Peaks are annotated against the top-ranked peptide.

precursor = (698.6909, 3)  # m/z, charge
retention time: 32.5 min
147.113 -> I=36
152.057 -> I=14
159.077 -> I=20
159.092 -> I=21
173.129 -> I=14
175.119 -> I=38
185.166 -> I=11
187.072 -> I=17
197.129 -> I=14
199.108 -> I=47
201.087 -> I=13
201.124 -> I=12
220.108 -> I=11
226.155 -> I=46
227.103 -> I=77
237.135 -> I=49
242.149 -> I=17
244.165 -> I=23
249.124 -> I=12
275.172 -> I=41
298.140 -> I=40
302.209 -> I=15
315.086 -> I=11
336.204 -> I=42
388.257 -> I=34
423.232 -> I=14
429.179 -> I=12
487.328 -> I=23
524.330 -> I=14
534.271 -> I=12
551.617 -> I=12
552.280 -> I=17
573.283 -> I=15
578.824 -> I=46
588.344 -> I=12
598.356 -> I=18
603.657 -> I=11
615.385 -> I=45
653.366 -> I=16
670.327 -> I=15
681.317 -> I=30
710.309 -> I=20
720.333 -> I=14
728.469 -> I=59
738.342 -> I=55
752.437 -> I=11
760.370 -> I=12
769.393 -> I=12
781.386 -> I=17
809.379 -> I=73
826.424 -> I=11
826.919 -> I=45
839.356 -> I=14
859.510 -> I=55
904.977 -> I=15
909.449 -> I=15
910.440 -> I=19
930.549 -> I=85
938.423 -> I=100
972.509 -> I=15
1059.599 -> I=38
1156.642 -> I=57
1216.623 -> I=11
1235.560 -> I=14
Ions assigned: {"y1": 147.11, "y3": 275.17, "y4": 388.26, "y5": 487.33, "y5++": 244.17, "y6": 615.39, "y7": 728.47, "y8": 859.51, "y9": 930.55, "y10": 1059.60, "y11": 1156.64, "y11++": 578.82, "b2": 237.14, "b3": 336.20, "b4": 423.23, "b5": 552.28, "b6": 681.32, "b7": 738.34, "b8": 809.38, "b9": 938.42, "b12": 1235.56, "b17++": 910.44, "y2-NH3": 201.12, "y6-NH3": 598.36, "b5-H2O": 534.27, "b7-H2O": 720.33, "a8": 781.39, "EG-CO internal": 159.08, "EG internal": 187.07, "EP-CO internal": 199.11, "AE internal": 201.09, "EP internal": 227.10, "LQ internal": 242.15, "AEP internal": 298.14, "PEAM internal": 429.18, "PEAMLQ internal": 670.33}
Proposed peptide: VHVSEEGAEPEAMLQVLGAK
Probability correct: 0.99
Next best: nothing close
Modified residues: none | Molecular formula: C90H148N24O31S | Mass error: +2.2 ppm | Matched intensity: 73% | Bond coverage: 17 of 19 | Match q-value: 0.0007 | Order not shown by the fragments: V1-H2, G18-A19

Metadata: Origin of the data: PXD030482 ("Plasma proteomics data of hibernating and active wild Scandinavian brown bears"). The material is from Ursus arctos arctos. Experimental condition: material: blood plasma (EDTA); extract: 50K MWCO filter permeate. Proteolysis was carried out with trypsin. Acquired on Q Exactive HF with HCD.